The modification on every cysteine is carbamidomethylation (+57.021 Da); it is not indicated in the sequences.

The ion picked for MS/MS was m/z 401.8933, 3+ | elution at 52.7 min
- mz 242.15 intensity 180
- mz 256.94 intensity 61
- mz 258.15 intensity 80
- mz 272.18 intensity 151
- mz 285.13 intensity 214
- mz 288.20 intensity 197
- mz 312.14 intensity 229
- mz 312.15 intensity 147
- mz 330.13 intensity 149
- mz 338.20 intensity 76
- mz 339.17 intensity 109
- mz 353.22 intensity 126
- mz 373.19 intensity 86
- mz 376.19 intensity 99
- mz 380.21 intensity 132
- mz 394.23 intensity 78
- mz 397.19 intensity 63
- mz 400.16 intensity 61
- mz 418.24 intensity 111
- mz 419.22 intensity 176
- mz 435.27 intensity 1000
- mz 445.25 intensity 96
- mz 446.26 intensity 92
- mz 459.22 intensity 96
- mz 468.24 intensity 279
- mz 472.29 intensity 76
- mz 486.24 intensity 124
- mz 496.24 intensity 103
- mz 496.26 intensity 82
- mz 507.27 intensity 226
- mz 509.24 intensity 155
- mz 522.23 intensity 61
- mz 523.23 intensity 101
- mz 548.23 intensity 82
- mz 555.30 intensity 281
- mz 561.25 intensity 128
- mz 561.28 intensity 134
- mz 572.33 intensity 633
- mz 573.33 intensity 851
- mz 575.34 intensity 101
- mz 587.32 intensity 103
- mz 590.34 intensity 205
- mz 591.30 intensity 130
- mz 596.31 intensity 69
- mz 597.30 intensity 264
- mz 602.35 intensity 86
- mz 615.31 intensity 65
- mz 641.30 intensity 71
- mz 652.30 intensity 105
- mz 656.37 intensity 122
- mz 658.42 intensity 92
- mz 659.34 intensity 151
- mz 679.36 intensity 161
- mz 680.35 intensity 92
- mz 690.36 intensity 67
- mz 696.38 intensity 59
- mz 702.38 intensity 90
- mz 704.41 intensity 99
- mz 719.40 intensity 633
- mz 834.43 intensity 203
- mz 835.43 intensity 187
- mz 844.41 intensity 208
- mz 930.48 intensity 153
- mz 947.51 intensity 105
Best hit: KQLDFHFLR
ID confidence: 0.99
Other contenders: none
PTMs: none
Matched intensity: 34%
Bonds covered: 6 of 8
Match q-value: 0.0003
Residues the ladder does not order: K1-Q2, L8-R9
Explained peaks: y3 at 435.27 | y4 at 572.33 | y5 at 719.40 | y4-NH3 at 555.30 | b4-NH3 at 468.24 | y6 at 834.43 | y2 at 288.20 | y7-NH3 at 930.48 | b3-NH3 at 353.22 | y7 at 947.51 | internal-DFH at 400.16

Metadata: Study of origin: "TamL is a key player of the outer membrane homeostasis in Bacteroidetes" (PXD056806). Sample: Flavobacterium johnsoniae. The sample: medium: CYE medium. Protease: trypsin. MS/MS acquired on timsTOF Pro.